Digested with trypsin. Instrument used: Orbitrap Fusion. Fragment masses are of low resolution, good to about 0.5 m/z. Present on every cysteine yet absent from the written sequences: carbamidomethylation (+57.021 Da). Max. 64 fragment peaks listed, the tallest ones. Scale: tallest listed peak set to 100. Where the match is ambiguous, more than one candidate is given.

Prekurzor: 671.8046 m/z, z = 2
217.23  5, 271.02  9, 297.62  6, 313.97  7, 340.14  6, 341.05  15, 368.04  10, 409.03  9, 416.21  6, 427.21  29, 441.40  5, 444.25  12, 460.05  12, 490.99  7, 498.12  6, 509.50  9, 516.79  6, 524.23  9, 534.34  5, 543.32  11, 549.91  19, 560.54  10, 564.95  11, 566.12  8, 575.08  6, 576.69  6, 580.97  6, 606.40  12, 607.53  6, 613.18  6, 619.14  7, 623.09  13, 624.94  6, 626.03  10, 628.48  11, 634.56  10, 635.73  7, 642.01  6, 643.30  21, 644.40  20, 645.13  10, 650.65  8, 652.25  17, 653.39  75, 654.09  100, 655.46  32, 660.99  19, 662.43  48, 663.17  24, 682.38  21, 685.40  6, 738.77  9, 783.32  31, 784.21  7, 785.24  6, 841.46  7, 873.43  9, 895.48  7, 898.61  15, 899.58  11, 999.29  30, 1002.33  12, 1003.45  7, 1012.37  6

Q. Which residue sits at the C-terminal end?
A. K, lysine.

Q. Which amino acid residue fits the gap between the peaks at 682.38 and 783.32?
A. Observed 100.94, residue mass 101.05, matched to threonine (T).

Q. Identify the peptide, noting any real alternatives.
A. EDVTDTPDEPPK
Match probability: 99%

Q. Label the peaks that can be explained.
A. {"341.05": "y3", "427.21": "b4-H2O", "549.91": "y10++", "643.30": "b6-H2O", "662.43": "precursor-H2O++", "682.38": "y6", "783.32": "y7", "784.21": "y7 13C", "873.43": "b8", "999.29": "y9", "1002.33": "b9", "1003.45": "b9 13C"}

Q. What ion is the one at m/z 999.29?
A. The signal at m/z 999.29 is annotated y9: the last 9 residues (TDTPDEPPK), charge 1+.

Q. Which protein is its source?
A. Nucleoid-associated protein (KP509_35G009300, A0A8T2QEH2), residues 61 to 72.

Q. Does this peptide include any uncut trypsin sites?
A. No site was missed.

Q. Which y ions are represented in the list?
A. y3, y6, y7, y9 and y10.